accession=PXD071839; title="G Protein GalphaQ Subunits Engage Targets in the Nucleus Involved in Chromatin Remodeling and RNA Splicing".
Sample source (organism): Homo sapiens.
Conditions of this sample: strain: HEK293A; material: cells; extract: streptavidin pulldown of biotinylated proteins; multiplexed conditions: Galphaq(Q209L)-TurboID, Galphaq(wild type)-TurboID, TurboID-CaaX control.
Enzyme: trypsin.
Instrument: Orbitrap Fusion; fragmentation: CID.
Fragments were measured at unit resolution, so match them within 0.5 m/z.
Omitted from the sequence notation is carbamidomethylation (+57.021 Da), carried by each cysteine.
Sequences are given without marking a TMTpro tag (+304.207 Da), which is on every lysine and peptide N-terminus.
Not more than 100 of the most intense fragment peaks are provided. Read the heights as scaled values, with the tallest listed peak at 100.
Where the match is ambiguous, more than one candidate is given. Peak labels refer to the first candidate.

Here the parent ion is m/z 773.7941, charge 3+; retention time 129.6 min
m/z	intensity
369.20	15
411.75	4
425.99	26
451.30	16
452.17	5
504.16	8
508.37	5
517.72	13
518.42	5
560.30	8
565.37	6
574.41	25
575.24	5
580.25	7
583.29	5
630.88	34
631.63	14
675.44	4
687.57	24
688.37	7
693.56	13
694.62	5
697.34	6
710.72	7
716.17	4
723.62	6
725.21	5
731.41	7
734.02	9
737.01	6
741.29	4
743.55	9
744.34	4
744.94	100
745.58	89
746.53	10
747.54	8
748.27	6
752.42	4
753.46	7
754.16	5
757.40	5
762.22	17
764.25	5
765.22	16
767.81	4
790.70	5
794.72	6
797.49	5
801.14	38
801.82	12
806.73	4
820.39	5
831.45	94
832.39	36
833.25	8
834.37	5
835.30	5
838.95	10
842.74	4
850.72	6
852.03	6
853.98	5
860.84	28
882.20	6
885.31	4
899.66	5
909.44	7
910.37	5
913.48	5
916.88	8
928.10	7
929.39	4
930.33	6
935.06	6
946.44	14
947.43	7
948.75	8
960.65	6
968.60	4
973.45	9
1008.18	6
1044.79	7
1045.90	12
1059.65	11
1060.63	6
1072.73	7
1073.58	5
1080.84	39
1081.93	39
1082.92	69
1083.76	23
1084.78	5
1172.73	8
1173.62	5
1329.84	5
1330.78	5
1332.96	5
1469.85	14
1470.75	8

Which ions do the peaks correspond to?
369.20,b1++
425.99,b2++
504.16,y4+
574.41,b5++
630.88,b6++
687.57,b7++
744.94,b8++
831.45,y7+
832.39,y7+ isotope
850.72,b2+
946.44,y8+
947.43,y8+ isotope
973.45,b12++
1059.65,y9+
1060.63,y9+ isotope
1172.73,y10+
1173.62,y10+ isotope
1469.85,y13+
1470.75,y13+ isotope

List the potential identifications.
KLPSLLLDPTEETVR (near certain, 99%)